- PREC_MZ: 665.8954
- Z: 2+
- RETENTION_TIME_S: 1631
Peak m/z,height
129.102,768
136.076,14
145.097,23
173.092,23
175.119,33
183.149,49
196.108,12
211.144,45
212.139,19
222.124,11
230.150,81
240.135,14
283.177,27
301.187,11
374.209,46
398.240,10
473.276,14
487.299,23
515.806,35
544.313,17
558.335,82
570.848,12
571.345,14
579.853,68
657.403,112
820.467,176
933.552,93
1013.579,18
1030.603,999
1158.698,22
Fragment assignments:
175.119 → y1
487.299 → y4
558.335 → y5
657.403 → y6
820.467 → y7
933.552 → y8
1030.603 → y9
515.806 → y9²⁺
1158.698 → y10
579.853 → y10²⁺
173.092 → b2
301.187 → b3
398.240 → b4
1013.579 → y9-NH3
571.345 → y10-NH3²⁺
283.177 → b3-H2O
145.097 → a2
183.149 → PL-CO internal
211.144 → PL internal
212.139 → TK-H2O internal
230.150 → TK internal
374.209 → PLY internal
473.276 → PLYV internal
544.313 → PLYVA internal
136.076 → imm Y
Interpretation: ATKPLYVALAQR (confidence 99%)
Mods: none
Precursor mass error: -0.5 ppm
Observed mass: 1329.776 Da
Termini: one end was not made by the enzyme

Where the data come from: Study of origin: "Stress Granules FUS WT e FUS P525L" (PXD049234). Species sampled: Homo sapiens. Recorded for this sample: material: stress granule immunoprecipitate; genotype: FUS P525L; treatment: anti-GFP pull-down (GFP-G3BP1); stress: sodium arsenite 0.5 mM. Protease: trypsin. Acquisition: HCD on Orbitrap Exploris 480.